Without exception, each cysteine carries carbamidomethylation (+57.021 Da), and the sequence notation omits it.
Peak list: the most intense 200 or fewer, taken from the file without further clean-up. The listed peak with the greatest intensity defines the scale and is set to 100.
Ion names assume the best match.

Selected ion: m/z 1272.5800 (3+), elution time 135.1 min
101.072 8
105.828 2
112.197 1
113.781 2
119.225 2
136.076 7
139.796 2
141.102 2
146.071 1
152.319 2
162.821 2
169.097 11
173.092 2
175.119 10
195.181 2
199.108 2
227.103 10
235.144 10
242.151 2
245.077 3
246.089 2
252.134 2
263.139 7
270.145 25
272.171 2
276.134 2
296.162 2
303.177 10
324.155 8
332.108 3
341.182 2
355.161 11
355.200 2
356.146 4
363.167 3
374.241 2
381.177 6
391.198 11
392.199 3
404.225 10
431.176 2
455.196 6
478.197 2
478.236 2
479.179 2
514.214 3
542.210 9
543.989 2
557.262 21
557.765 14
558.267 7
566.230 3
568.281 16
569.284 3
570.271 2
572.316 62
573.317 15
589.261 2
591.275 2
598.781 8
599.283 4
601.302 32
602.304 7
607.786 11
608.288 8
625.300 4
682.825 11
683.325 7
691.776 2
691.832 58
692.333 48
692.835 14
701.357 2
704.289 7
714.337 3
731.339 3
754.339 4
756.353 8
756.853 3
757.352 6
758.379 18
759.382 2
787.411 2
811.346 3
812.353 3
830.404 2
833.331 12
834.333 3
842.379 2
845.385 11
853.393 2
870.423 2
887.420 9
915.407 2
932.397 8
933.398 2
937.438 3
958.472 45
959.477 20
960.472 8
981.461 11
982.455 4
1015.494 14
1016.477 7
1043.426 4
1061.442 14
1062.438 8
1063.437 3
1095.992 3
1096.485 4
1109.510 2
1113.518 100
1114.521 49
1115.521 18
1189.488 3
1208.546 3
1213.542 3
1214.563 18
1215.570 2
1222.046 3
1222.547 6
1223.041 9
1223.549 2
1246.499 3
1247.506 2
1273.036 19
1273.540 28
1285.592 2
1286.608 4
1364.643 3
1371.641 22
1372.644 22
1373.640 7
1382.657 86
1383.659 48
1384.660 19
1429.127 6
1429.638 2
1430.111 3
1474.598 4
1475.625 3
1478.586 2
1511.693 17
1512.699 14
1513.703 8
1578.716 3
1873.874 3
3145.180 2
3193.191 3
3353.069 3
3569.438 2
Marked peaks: b10 = 1113.518; y13 = 1382.657; y5 = 572.316; y13++ = 691.832; b10 isotope = 1114.521; y13++ isotope = 692.333; y13 isotope = 1383.659; PAT internal = 270.145; y10++ = 557.262; y13 2nd isotope = 1384.660; y11 = 1214.563; y7 = 758.379; b10 2nd isotope = 1115.521; y14 = 1511.693; b5-H2O = 568.281; y5 isotope = 573.317; y14 isotope = 1512.699; y10++ isotope = 557.765; y13++ 2nd isotope = 692.835; y13-H2O++ = 682.825; PA internal = 169.097; y11++ = 607.786; PEQ internal = 355.161; y3 = 404.225; a2 = 235.144; y1 = 175.119; EP internal = 227.103; y2 = 303.177; y22++ 2nd isotope = 1223.041; PEEGE internal = 542.210; y8 = 887.420; y14++ = 756.353; EPP internal = 324.155; y11++ isotope = 608.288; Q immonium = 101.072; y14 2nd isotope = 1513.703; y11-H2O++ = 598.781; y13-H2O++ isotope = 683.325; b9 = 1016.477; b2 = 263.139; PEQFSD internal = 704.289; y10++ 2nd isotope = 558.267; Y immonium = 136.076; PPEM internal = 455.196; y22++ isotope = 1222.547; PEE internal = 356.146; y10-NH3 = 1096.485; y11-H2O++ isotope = 599.283; PPEMIG internal = 625.300; y14++ isotope = 756.853; y13-H2O = 1364.643; DE internal = 245.077; b5-H2O isotope = 569.284; SDE internal = 332.108; y22++ = 1222.046; y22-NH3++ = 1213.542; QFS internal = 363.167; y11 isotope = 1215.570; y7 isotope = 759.382; AT internal = 173.092; FSDE internal = 479.179; PEQFS internal = 589.261; y12 = 1285.592; y22++ 3rd isotope = 1223.549; y6 = 701.357; PA-CO internal = 141.102; QFSD internal = 478.197; QF internal = 276.134; SDEV internal = 431.176; PAT-H2O internal = 252.134; TP internal = 199.108
Proposed sequence: YVEPPEMIGPM(ox)LPEQFSDEVEPATPEEGEPATQR (confidence 80%) / YVEPPEM(ox)IGPMLPEQFSDEVEPATPEEGEPATQR (confidence 20%)

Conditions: The sample was obtained from Homo sapiens. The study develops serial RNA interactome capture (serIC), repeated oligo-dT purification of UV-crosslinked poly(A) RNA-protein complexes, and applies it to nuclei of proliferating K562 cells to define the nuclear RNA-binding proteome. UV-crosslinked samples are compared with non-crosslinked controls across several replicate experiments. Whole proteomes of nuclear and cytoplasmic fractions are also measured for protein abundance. Recorded for this sample: strain: K562; material: cytoplasmic fraction; extract: total protein; method: nanoLC-MS/MS Q Exactive Plus, data-dependent. The protease used was trypsin. Fragment ions were generated by HCD.